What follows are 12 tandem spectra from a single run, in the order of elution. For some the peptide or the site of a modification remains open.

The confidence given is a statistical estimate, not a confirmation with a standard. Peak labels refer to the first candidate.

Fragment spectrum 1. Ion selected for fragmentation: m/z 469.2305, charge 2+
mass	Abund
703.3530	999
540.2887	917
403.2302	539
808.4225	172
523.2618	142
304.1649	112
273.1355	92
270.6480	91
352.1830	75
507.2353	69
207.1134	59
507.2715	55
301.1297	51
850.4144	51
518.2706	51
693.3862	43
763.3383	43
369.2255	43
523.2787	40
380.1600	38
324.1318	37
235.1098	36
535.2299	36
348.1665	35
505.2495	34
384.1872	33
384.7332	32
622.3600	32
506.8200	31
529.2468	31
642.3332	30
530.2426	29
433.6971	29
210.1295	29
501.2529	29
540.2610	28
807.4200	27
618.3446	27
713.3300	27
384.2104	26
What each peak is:
- y5, 703.3530
- y4, 540.2887
- y3, 403.2302
- y4-NH3, 523.2618
- y2, 304.1649
- YH-CO internal, 273.1355
- y4 2+, 270.6480
- y5 2+, 352.1830
- a4, 507.2353
- a2, 207.1134
- YH internal, 301.1297
- y6, 850.4144
- b6, 763.3383
- b3-H2O, 380.1600
- b2, 235.1098
- b4, 535.2299
Best hit: SFYHVER
Confidence: 0.99
Alternative assignments: n/a
Monoisotopic mass: 936.4454 Da
Precursor error: +1.2 ppm
Intensity explained: 78%

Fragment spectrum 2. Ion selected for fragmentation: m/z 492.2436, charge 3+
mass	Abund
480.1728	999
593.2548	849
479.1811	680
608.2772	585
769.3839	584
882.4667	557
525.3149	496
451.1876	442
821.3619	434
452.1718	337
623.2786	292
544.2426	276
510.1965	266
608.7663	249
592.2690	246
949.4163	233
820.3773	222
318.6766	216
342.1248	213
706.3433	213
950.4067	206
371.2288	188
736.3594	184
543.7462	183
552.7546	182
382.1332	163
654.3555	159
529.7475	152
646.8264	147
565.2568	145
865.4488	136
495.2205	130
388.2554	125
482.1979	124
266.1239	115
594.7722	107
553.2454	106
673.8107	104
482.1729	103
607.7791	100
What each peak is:
- b4, 480.1728
- b5, 593.2548
- b11 2+, 608.2772
- y7, 769.3839
- y8, 882.4667
- b7, 821.3619
- y6-H2O 2+, 318.6766
- b6, 706.3433
- y6, 654.3555
- y8-NH3, 865.4488
Best hit: LDNVLLDAEGHIK + a calcium ion in place of two protons (+37.947 Da) (site open)
Confidence: 0.40
Alternative assignments: n/a

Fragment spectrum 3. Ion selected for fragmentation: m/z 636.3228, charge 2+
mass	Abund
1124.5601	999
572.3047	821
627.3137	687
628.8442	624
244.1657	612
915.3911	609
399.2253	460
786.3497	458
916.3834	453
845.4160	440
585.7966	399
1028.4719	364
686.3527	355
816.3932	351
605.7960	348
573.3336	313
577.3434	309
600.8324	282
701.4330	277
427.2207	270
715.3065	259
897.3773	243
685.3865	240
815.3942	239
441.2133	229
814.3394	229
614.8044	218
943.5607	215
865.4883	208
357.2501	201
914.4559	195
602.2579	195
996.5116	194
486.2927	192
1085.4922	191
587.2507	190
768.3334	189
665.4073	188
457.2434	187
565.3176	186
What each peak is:
- p-H2O 2+, 627.3137
- y2, 244.1657
- b8, 915.3911
- a4, 399.2253
- b7, 786.3497
- y7, 845.4160
- y10 2+, 585.7966
- b9, 1028.4719
- b4, 427.2207
- b6, 715.3065
- b8-H2O, 897.3773
- y6, 685.3865
- y3, 357.2501
- y4, 486.2927
- b5, 587.2507
- b7-H2O, 768.3334
Best hit: TIT[-18.0106]EC[+57.0215]QAELPK
Confidence: 0.35
Alternative assignments: T[-18.0106]ITEC[+57.0215]QAELPK (0.25); TITE[-18.0106]C[+57.0215]QAELPK (0.25)
The fragments leave the site open.

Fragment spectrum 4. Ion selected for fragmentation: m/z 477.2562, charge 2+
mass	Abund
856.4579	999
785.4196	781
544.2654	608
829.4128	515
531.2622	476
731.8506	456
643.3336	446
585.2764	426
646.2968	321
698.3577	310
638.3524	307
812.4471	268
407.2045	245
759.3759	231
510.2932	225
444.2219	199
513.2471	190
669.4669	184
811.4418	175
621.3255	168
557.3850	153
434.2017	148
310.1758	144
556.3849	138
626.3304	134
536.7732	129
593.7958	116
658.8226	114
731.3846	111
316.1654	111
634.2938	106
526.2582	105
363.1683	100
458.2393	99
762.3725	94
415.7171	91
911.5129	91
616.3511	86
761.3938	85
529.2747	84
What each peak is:
- y7, 856.4579
- y6, 785.4196
- b5, 531.2622
- y5, 638.3524
- y4, 510.2932
- b4, 444.2219
- b5-H2O, 513.2471
- y5-NH3, 621.3255
- AFQS internal, 434.2017
- y2, 310.1758
- b6-H2O, 626.3304
- b3, 316.1654
- FQS internal, 363.1683
Best hit: PAFQSIYK
Confidence: 0.99
Alternative assignments: n/a
Monoisotopic mass: 952.5018 Da
Precursor error: -4.2 ppm
Intensity explained: 41%

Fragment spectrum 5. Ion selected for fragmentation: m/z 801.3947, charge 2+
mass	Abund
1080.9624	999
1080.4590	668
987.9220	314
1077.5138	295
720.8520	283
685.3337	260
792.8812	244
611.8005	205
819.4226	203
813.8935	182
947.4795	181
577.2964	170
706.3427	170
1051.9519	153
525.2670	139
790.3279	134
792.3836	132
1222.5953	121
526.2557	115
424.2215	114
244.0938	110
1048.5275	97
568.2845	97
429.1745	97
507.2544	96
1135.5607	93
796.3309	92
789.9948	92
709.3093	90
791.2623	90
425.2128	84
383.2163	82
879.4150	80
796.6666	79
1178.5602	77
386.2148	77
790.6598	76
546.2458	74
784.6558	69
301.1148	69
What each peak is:
- y9, 1077.5138
- p-NH3 2+, 792.8812
- b7-NH3, 706.3427
- b5, 525.2670
- p-H2O 2+, 792.3836
- b4, 424.2215
- b5-H2O, 507.2544
- y5, 709.3093
- y7, 879.4150
- y10, 1178.5602
- y3, 386.2148
- y4, 546.2458
Best hit: QALE[-18.0106]TPTGIYC[+57.0215]PNR
Confidence: 0.35
Alternative assignments: n/a

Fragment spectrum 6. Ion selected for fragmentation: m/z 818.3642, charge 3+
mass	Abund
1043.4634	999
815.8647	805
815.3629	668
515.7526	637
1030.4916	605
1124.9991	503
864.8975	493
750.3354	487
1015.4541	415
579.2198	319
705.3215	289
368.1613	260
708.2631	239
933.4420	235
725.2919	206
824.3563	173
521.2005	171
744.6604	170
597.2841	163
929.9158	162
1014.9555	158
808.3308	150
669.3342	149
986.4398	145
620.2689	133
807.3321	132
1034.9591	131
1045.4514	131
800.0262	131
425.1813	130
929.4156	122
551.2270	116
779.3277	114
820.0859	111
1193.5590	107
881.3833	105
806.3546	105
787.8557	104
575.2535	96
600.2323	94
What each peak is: nothing assigned
Best hit: no confident match

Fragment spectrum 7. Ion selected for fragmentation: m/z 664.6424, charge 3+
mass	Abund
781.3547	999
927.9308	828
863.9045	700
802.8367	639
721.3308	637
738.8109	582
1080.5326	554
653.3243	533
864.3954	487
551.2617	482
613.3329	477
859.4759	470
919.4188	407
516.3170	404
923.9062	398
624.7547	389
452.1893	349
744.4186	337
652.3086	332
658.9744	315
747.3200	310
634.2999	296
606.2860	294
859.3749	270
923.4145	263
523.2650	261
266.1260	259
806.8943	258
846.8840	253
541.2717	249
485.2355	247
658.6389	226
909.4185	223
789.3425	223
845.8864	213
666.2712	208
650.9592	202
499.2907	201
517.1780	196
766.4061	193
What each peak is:
- b7, 781.3547
- y16 2+, 927.9308
- y15 2+, 863.9045
- b14 2+, 802.8367
- y12 2+, 721.3308
- b13 2+, 738.8109
- y9, 1080.5326
- b5, 551.2617
- y5-H2O, 613.3329
- y16-NH3 2+, 919.4188
- y4, 516.3170
- b11 2+, 624.7547
- b4, 452.1893
- y6, 744.4186
- b6, 652.3086
- p-NH3 3+, 658.9744
- b6-H2O, 634.2999
- y10 2+, 606.2860
- b15 2+, 859.3749
- b16 2+, 923.4145
- a5, 523.2650
- b2, 266.1260
- QIDQ internal, 485.2355
- p-H2O 3+, 658.6389
- y4-NH3, 499.2907
Best hit: HQDAVTEMGEQIDQLQK with a sodium ion in place of a proton (+21.982 Da) (unlocalised)
Confidence: 0.90
Alternative assignments: n/a

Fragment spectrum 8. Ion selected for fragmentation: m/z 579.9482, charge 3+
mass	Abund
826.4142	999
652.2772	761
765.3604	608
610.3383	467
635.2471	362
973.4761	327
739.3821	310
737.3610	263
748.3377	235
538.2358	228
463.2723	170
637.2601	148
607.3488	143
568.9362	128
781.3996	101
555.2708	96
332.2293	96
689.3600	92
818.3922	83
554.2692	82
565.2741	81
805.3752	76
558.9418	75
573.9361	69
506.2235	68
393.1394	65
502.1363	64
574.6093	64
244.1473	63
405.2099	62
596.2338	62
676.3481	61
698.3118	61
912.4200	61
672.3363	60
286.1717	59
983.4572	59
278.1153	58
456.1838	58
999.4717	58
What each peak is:
- y6, 826.4142
- b5, 652.2772
- b6, 765.3604
- y4, 610.3383
- b5-NH3, 635.2471
- y7, 973.4761
- y5, 739.3821
- b6-NH3, 748.3377
- b4, 538.2358
- y3, 463.2723
- y2, 332.2293
- y12 2+, 805.3752
- DYNL internal, 506.2235
- DYN internal, 393.1394
- YN internal, 278.1153
- b8, 999.4717
Best hit: KMDYNLFSEFMK[+57.0215]K
Confidence: 0.70
Alternative assignments: KMDYNLFSEFMKK[+57.0215] (0.05)
The fragments leave the site open.

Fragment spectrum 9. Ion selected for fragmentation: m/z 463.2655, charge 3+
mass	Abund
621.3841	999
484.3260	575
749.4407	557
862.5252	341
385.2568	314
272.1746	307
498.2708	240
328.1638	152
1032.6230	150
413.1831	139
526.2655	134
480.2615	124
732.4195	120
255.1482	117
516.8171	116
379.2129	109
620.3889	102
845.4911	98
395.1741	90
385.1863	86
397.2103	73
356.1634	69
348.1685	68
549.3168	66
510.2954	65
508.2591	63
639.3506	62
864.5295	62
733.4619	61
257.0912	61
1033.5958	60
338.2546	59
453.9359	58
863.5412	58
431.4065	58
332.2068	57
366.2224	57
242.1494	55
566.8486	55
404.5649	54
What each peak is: nothing assigned
Best hit: no reliable match

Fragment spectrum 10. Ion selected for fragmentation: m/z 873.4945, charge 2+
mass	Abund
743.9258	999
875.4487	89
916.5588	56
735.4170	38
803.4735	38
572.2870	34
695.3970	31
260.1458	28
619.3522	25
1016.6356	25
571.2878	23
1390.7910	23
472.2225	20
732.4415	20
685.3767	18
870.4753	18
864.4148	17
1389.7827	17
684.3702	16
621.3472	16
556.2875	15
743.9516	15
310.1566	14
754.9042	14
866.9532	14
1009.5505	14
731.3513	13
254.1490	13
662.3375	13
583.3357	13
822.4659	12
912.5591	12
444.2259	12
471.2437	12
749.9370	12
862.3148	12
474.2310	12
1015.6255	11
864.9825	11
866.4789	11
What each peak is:
- y13 2+, 743.9258
- y8, 916.5588
- y13-NH3 2+, 735.4170
- y7, 803.4735
- y12 2+, 695.3970
- b2, 260.1458
- y5, 619.3522
- PPNYV internal, 571.2878
- y12 M+1, 1390.7910
- y6, 732.4415
- y12, 1389.7827
- PPNYVL internal, 684.3702
- b6, 731.3513
- PNYV internal, 474.2310
- y9, 1015.6255
- p-NH3 2+, 864.9825
Best hit: MKPPNYVLAITFPVR
Confidence: 0.99
Alternative assignments: n/a
Monoisotopic mass: 1744.9698 Da
Precursor error: +2.6 ppm
Intensity explained: 75%

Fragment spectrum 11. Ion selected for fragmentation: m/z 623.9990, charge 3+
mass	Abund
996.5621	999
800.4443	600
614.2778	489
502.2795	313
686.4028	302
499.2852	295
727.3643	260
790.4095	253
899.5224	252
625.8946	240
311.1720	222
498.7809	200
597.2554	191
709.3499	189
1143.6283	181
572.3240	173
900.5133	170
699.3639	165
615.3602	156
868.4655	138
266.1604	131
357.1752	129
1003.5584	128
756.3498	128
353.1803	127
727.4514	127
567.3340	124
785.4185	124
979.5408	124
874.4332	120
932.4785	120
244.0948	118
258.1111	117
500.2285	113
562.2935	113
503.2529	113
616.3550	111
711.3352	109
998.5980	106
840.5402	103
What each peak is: nothing assigned
Best hit: not identified

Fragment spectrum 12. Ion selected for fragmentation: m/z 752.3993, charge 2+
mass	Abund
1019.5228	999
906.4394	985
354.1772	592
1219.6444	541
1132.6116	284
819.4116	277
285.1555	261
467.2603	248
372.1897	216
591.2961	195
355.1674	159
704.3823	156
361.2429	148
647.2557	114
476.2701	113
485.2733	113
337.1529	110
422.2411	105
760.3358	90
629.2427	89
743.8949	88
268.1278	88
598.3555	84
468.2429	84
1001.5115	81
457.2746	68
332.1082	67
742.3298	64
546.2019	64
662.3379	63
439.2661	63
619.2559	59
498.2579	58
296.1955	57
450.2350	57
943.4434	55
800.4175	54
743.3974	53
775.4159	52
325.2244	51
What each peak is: nothing assigned
Best hit: unknown

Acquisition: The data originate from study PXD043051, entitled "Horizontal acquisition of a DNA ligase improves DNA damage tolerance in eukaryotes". Origin (species): Adineta vaga. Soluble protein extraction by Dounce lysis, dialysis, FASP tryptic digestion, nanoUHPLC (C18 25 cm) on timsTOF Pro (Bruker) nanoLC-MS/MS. Sample conditions: material: whole animal soluble protein extract. Protease used: trypsin. Source instrument: timsTOF Pro.